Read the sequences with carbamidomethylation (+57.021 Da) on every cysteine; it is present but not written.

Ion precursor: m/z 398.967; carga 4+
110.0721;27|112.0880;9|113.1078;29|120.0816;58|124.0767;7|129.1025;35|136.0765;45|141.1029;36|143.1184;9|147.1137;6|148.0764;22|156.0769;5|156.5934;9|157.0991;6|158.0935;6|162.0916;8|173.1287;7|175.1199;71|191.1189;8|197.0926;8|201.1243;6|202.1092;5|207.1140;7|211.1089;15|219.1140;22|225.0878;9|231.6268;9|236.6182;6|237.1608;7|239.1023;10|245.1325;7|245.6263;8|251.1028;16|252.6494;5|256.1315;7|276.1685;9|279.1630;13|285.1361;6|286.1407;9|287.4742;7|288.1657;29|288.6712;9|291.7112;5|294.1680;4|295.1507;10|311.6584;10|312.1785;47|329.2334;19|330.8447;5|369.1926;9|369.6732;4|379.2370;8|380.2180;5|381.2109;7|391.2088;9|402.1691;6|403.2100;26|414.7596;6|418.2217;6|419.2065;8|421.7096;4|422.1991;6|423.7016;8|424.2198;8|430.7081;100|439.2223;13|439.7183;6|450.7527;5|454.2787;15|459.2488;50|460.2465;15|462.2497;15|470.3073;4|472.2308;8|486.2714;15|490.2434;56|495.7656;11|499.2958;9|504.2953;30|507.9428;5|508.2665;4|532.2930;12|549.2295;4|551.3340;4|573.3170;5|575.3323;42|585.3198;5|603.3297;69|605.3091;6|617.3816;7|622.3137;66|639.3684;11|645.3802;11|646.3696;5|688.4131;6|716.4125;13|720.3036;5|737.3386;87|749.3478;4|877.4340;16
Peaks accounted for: none made
Proposed peptide: unknown

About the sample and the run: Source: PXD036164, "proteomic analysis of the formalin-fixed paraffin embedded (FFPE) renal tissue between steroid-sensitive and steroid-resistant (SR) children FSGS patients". Source organism: Homo sapiens. Experimental condition: material: kidney biopsy, formalin-fixed paraffin-embedded; clinical group: focal segmental glomerulosclerosis (children). The protease here was trypsin. The mass spectrometer used was Q Exactive HF, with HCD as the fragmentation method.